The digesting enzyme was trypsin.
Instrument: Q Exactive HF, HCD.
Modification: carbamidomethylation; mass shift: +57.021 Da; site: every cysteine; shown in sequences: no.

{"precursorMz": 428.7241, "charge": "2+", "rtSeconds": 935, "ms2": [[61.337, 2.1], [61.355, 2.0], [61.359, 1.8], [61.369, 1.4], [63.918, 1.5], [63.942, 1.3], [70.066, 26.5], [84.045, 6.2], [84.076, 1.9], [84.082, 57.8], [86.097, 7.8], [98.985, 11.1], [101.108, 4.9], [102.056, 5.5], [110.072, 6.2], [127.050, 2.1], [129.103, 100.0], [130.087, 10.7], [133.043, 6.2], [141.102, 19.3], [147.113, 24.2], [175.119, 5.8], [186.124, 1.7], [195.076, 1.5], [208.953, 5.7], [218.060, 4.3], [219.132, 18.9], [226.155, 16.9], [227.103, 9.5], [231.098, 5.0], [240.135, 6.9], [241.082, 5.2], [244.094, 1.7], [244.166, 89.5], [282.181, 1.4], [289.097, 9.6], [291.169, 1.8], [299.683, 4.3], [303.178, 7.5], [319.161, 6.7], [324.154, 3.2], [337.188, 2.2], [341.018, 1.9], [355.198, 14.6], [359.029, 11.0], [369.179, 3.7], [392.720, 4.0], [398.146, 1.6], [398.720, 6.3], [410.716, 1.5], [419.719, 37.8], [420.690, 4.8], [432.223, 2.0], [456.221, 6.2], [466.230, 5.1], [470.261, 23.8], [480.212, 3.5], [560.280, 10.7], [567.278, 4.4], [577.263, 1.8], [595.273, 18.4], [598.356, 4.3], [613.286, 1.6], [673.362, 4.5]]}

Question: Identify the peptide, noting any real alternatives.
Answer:
1. EEKPEPK - very likely

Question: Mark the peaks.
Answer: 147.113 y1, 244.166 y2, 470.261 y4, 598.356 y5, 299.683 y5^2+, 613.286 b5, 129.103 y1-18, 130.087 y1-17, 226.155 y2-18, 355.198 y3-18, 291.169 y5-17^2+, 241.082 b2-18, 369.179 b3-18, 466.230 b4-18, 595.273 b5-18, 102.056 a1, 231.098 a2, 419.719 precursor-18^2+, 227.103 int PE, 324.154 int PEP, 70.066 imm. P, 84.045 imm. E-18, 84.082 imm. K-17, 101.108 imm. K